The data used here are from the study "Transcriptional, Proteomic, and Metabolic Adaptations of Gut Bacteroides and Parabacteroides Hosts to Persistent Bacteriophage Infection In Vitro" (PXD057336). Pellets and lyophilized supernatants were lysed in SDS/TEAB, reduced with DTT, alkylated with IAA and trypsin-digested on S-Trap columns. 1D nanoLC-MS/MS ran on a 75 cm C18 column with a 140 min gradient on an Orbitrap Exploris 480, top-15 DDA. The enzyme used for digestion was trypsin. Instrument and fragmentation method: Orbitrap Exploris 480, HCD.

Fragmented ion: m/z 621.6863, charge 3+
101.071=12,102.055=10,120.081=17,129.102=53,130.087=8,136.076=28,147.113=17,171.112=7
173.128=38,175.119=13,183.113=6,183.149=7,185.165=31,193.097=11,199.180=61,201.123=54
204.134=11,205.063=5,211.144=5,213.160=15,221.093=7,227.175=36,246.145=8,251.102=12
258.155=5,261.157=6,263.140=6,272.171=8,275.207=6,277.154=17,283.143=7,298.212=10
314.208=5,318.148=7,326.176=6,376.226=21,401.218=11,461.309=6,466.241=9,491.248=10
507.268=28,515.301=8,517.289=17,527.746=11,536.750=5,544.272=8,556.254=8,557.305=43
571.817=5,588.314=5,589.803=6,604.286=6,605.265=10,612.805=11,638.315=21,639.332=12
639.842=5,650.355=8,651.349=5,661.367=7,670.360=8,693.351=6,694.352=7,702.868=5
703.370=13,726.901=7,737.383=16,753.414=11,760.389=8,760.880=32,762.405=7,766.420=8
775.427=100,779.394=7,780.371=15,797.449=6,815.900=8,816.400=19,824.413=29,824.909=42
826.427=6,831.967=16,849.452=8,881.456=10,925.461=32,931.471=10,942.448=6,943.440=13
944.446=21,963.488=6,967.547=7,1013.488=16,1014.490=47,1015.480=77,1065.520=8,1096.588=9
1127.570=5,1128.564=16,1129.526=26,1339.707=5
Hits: {"SLIPLDKETIYESVKK": "very high"}
Theoretical neutral mass: 1862.0401 Da; Intensity explained: 27%; Cleavages seen: 10 of 15; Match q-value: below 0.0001
Assignments:
* 102.055 = Imm-E
* 129.102 = y1-18
* 130.087 = y1-17
* 136.076 = Imm-Y
* 147.113 = y1
* 173.128 = a2
* 183.113 = b2-18
* 201.123 = b2
* 275.207 = y2
* 314.208 = b3
* 461.309 = y4
* 517.289 = y13(3+)
* 670.360 = y11(2+)
* 726.901 = y12(2+)
* 753.414 = y6
* 766.420 = y13-18(2+)
* 775.427 = y13(2+)
* 831.967 = y14(2+)
* 967.547 = y8
* 1096.588 = y9
* 1339.707 = y11
Probable second peptide in the scan: IGM[+15.9949]TSVFSAEGK [z=2] - b2 171.112, y2 204.134, b3 318.148, y5 491.248, y6 638.315, y7 737.383, y8 824.413, y9 925.461, y11 1129.526